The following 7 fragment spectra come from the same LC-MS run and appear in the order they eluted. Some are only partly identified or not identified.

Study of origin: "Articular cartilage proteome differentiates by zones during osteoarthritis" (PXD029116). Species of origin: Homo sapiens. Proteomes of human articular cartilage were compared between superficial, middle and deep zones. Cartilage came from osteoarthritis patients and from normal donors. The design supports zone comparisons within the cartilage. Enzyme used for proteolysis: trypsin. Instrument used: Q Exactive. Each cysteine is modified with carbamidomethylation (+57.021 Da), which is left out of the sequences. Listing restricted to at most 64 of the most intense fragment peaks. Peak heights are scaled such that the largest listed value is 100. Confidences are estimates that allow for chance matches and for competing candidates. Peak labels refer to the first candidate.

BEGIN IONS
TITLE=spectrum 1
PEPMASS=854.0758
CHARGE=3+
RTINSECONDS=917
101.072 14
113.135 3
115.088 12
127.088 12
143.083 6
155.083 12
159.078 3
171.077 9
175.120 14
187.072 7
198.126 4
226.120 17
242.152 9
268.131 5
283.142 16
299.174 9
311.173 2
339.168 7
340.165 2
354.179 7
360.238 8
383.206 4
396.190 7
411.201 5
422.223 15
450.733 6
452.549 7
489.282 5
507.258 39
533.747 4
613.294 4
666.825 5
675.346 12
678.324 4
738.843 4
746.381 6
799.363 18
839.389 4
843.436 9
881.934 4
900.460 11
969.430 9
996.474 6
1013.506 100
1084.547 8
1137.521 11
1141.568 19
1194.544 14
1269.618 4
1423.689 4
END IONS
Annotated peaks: 101.072 Q immonium | 127.088 int. GP-CO | 143.083 int. GP(+15.99)-CO | 155.083 int. GP | 159.078 a2 | 171.077 int. GP(+15.99) | 175.120 y1 | 187.072 b2 | 198.126 int. PQ-CO | 226.120 int. PQ | 242.152 int. P(+15.99)K | 268.131 int. P(+15.99)GP | 283.142 int. GPQ | 299.174 int. GP(+15.99)K | 339.168 int. P(+15.99)GPA | 340.165 int. GPQG | 354.179 int. AGPQ | 360.238 y3 | 396.190 int. P(+15.99)GPAG | 422.223 y8^2+ | 450.733 y9^2+ | 489.282 y4 | 507.258 y10^2+ | 533.747 b11^2+ | 613.294 b6 | 675.346 y6 | 738.843 b16^2+ | 746.381 y7 | 799.363 b8 | 843.436 y8 | 900.460 y9 | 969.430 b10 | 996.474 y10-NH3 | 1013.506 y10 | 1084.547 y11 | 1137.521 b12 | 1141.568 y12 | 1194.544 b13 | 1269.618 y13 | 1423.689 y15
Peptide matches: {"GEQGP(+15.99)KGEP(+15.99)GPAGPQGAP(+15.99)GPAGEEGKR": "favoured"}

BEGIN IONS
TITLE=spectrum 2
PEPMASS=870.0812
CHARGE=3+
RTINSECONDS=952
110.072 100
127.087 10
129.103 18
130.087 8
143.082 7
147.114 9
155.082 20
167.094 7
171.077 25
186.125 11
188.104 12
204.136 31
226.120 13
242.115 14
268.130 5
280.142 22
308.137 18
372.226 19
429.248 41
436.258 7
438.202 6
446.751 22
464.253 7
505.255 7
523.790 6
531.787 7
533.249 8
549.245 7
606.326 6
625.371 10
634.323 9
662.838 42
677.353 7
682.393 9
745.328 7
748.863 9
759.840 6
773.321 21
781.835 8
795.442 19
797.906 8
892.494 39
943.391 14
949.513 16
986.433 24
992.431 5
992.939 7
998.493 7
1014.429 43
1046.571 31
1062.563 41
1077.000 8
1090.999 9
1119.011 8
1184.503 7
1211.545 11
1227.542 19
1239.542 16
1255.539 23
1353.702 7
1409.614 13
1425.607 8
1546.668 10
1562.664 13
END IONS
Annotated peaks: 110.072 H immonium | 127.087 int. PG-CO | 129.103 y1-H2O | 130.087 y1-NH3 | 143.082 int. P(+15.99)G-CO | 147.114 y1 | 155.082 int. PG | 171.077 int. P(+15.99)G | 186.125 y2-H2O | 204.136 y2 | 226.120 int. GPA | 242.115 int. P(+15.99)GA | 268.130 int. GPP(+15.99) | 308.137 int. P(+15.99)GH | 372.226 y4 | 429.248 y5 | 446.751 y10^2+ | 464.253 int. PP(+15.99)GPV | 523.790 y12^2+ | 549.245 int. P(+15.99)GAP(+15.99)GH | 625.371 y7 | 677.353 y15^2+ | 682.393 y8 | 745.328 a8 | 773.321 b8 | 781.835 b17^2+ | 795.442 y9 | 797.906 y18^2+ | 892.494 y10 | 943.391 b10 | 949.513 y11 | 986.433 a11 | 992.431 b22^2+ | 992.939 b22^2+ M+1 | 1014.429 b11 | 1046.571 y12 | 1119.011 b25^2+ | 1184.503 b13 | 1227.542 a14 | 1255.539 b14 | 1353.702 y15 | 1425.607 b16 | 1562.664 b17
Peptide matches: {"GDRGENGSP(+15.99)GAP(+15.99)GAP(+15.99)GHPGPP(+15.99)GPVGPAGK": "uncertain", "GDRGENGSP(+15.99)GAP(+15.99)GAPGHP(+15.99)GPP(+15.99)GPVGPAGK": "outside chance"}

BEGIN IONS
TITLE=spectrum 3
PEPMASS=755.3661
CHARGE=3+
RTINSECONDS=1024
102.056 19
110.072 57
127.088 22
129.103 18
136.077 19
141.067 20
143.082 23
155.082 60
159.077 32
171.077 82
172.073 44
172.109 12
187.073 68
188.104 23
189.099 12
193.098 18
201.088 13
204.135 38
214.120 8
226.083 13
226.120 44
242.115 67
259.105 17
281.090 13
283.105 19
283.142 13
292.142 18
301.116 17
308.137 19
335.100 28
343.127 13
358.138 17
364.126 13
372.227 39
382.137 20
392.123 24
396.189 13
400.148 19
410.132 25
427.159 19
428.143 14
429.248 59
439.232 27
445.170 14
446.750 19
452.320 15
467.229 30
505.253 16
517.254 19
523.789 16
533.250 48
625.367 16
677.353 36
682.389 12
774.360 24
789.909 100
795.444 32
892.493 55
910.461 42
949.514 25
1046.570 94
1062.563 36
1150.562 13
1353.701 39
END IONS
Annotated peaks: 102.056 E immonium | 110.072 H immonium | 127.088 int. PG-CO | 129.103 y1-H2O | 143.082 int. P(+15.99)G-CO | 155.082 int. PG | 159.077 a2 | 171.077 int. P(+15.99)G | 172.073 int. NG | 187.073 b2 | 201.088 int. SP(+15.99) | 204.135 y2 | 226.120 int. GAP | 242.115 int. P(+15.99)GA | 259.105 int. NGS | 283.105 b3-H2O | 283.142 int. GAPG | 292.142 int. GHP | 301.116 b3 | 308.137 int. P(+15.99)GH | 358.138 b4 | 372.227 y4 | 396.189 int. P(+15.99)GAPG | 427.159 b5-H2O | 428.143 b5-NH3 | 429.248 y5 | 445.170 b5 | 446.750 y10^2+ | 467.229 int. P(+15.99)GAPGA | 523.789 y12^2+ | 533.250 int. PGAP(+15.99)GH | 625.367 y7 | 677.353 y15^2+ | 682.389 y8 | 789.909 y18^2+ | 795.444 y9 | 892.493 y10 | 910.461 y21^2+ | 949.514 y11 | 1046.570 y12 | 1353.701 y15
Peptide matches: {"GENGSP(+15.99)GAPGAP(+15.99)GHPGPP(+15.99)GPVGPAGK": "uncertain", "GENGSP(+15.99)GAPGAPGHP(+15.99)GPP(+15.99)GPVGPAGK": "outside chance"}

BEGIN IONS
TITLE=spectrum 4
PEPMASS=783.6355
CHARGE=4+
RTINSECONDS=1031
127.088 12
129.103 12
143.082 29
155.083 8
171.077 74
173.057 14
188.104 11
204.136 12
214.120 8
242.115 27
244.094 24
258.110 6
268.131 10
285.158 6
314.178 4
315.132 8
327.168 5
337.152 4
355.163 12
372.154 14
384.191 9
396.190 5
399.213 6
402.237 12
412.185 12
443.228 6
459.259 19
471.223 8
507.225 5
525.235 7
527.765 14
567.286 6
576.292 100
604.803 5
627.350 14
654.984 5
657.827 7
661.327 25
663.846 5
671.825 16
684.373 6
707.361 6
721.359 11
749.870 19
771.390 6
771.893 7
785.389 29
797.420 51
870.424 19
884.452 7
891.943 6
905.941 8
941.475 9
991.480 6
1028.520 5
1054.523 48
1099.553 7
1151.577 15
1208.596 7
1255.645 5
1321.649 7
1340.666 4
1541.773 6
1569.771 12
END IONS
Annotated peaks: 127.088 int. GP-CO | 129.103 y1-H2O | 143.082 int. AA | 155.083 int. GP | 171.077 int. P(+15.99)G | 173.057 b2 | 204.136 y2 | 242.115 int. GAP(+15.99) | 244.094 b3 | 258.110 int. P(+15.99)GS | 268.131 int. P(+15.99)GP | 285.158 int. GAVG | 314.178 y7^2+ | 315.132 b4 | 327.168 int. AGPT | 355.163 int. P(+15.99)GAP(+15.99) | 372.154 b5 | 396.190 int. P(+15.99)GPAG | 399.213 y9^2+ | 402.237 y4 | 412.185 int. P(+15.99)GAP(+15.99)G | 443.228 a6 | 459.259 y5 | 471.223 b6 | 525.235 int. P(+15.99)GPP(+15.99)GS | 527.765 y12^2+ | 567.286 y13-H2O^2+ | 576.292 y13^2+ | 604.803 y14^2+ | 627.350 y7 | 661.327 y15^2+ | 671.825 b15^2+ | 684.373 y8 | 721.359 b16^2+ | 749.870 b17^2+ | 785.389 b18^2+ | 797.420 y9 | 870.424 b20^2+ | 884.452 y10 | 905.941 b21^2+ | 941.475 y11 | 1054.523 y12 | 1151.577 y13 | 1208.596 y14 | 1321.649 y15 | 1541.773 a18 | 1569.771 b18
Peptide matches: {"DGAAGVKGDRGETGAVGAP(+15.99)GAP(+15.99)GPP(+15.99)GSP(+15.99)GPAGPTGK": "favoured"}

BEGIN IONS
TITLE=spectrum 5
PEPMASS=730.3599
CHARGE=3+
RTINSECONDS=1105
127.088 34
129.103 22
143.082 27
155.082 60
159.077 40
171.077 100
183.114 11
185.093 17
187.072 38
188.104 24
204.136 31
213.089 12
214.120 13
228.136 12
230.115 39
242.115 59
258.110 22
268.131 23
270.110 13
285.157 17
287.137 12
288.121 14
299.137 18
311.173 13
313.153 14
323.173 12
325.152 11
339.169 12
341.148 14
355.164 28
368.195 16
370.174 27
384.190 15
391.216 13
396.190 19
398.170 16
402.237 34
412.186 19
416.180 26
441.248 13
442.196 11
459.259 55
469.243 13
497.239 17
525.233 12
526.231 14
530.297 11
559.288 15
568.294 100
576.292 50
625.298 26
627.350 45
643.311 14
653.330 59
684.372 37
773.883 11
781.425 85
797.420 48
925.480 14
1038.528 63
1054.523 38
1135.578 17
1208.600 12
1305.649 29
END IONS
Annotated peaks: 127.088 int. GP-CO | 129.103 y1-H2O | 143.082 int. P(+15.99)G-CO | 155.082 int. GP | 159.077 a2 | 171.077 int. P(+15.99)G | 185.093 int. AP(+15.99) | 187.072 b2 | 204.136 y2 | 228.136 int. GAV | 230.115 int. TGA | 242.115 int. GAP(+15.99) | 258.110 int. P(+15.99)GS | 268.131 int. P(+15.99)GP | 270.110 b3-H2O | 285.157 int. GAVG | 288.121 b3 | 299.137 int. GAP(+15.99)G | 313.153 int. AP(+15.99)GA | 323.173 int. PGPA | 325.152 int. GPP(+15.99)G | 339.169 int. AP(+15.99)GP | 355.164 int. P(+15.99)GAP(+15.99) | 391.216 y9^2+ | 398.170 b5-H2O | 402.237 y4 | 412.186 int. P(+15.99)GAP(+15.99)G | 416.180 b5 | 441.248 y5-H2O | 459.259 y5 | 497.239 b6-H2O | 525.233 int. P(+15.99)GPP(+15.99)GS | 530.297 y6 | 559.288 y13-H2O^2+ | 568.294 y13^2+ | 625.298 b8-H2O | 627.350 y7 | 643.311 b8 | 653.330 y15^2+ | 684.372 y8 | 773.883 y18^2+ | 781.425 y9 | 925.480 y11 | 1038.528 y12 | 1135.578 y13 | 1305.649 y15
Peptide matches: {"GETGAVGAP(+15.99)GAP(+15.99)GPP(+15.99)GSPGPAGPTGK": "favoured"}

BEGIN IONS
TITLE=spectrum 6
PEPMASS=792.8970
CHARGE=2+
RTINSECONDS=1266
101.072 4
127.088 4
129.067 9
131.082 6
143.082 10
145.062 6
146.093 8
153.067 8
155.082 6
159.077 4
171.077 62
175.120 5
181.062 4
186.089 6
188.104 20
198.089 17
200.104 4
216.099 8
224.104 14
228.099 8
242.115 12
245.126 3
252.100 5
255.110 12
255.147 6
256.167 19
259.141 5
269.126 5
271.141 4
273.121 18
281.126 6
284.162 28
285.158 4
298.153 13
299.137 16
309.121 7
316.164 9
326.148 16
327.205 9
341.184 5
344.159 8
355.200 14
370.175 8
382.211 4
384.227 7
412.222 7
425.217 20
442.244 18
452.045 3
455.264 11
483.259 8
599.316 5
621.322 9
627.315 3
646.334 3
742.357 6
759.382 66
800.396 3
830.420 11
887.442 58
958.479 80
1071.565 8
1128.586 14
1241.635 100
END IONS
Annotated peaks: 101.072 int. AG-CO | 127.088 int. GP-CO | 129.067 int. AG | 131.082 int. SA-CO | 143.082 int. P(+15.99)G-CO | 145.062 b2 | 155.082 int. GP | 159.077 int. SA | 171.077 int. P(+15.99)G | 175.120 y1 | 188.104 a3 | 198.089 b3-H2O | 200.104 int. AGA | 216.099 b3 | 242.115 int. GAP(+15.99) | 245.126 a4 | 255.110 b4-H2O | 255.147 y2-NH3 | 273.121 b4 | 284.162 int. P(+15.99)GI | 299.137 int. GAP(+15.99)G | 316.164 a5 | 326.148 b5-H2O | 344.159 b5 | 355.200 int. AP(+15.99)GI | 412.222 int. P(+15.99)GIAG | 425.217 y4-NH3 | 442.244 y4 | 483.259 int. P(+15.99)GIAGA | 599.316 a8 | 621.322 y13^2+ | 627.315 b8 | 646.334 y6 | 742.357 y7-NH3 | 759.382 y7 | 830.420 y8 | 887.442 y9 | 958.479 y10 | 1071.565 y11 | 1128.586 y12 | 1241.635 y13
Peptide matches: {"GSAGAP(+15.99)GIAGAP(+15.99)GFP(+15.99)GPR": "favoured"}

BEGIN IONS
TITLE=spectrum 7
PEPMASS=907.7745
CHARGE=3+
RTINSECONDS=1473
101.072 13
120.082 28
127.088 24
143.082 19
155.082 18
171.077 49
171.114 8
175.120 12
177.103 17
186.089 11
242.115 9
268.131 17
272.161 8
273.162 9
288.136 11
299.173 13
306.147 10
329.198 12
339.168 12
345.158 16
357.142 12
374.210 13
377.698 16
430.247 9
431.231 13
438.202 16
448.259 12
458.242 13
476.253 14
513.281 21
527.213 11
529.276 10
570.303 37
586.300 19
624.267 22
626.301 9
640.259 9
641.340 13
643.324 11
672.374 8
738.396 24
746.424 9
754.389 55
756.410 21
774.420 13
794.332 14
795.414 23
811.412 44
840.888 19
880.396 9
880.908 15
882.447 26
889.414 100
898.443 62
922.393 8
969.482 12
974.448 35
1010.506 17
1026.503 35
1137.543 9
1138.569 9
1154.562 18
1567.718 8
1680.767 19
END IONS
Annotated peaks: 101.072 Q immonium | 120.082 F immonium | 127.088 int. GP-CO | 143.082 int. P(+15.99)G-CO | 155.082 int. GP | 171.077 int. P(+15.99)G | 171.114 int. GL | 175.120 y1 | 177.103 a2 | 186.089 int. QG | 242.115 int. GPS | 268.131 int. P(+15.99)GP | 272.161 int. TGL | 288.136 b3-H2O | 299.173 int. GLQ | 306.147 b3 | 329.198 y3 | 339.168 int. P(+15.99)AGP | 345.158 b4-H2O | 357.142 int. PSGD | 377.698 y8^2+ | 438.202 int. P(+15.99)GPP(+15.99)G | 448.259 a5 | 458.242 b5-H2O | 476.253 b5 | 513.281 y5 | 527.213 int. P(+15.99)GPSGD | 570.303 y6 | 586.300 b6-H2O | 641.340 y7 | 643.324 b7-H2O | 746.424 a8 | 754.389 y8 | 756.410 b8-H2O | 774.420 b8 | 811.412 y9 | 840.888 y19^2+ | 880.908 y20-NH3^2+ | 889.414 y20^2+ | 898.443 y10 | 969.482 y11 | 974.448 y22^2+ | 1026.503 y12 | 1154.562 y13 | 1680.767 y19
Peptide matches: {"GFTGLQGLP(+15.99)GPP(+15.99)GPSGDQGASGP(+15.99)AGPSGPR": "favoured"}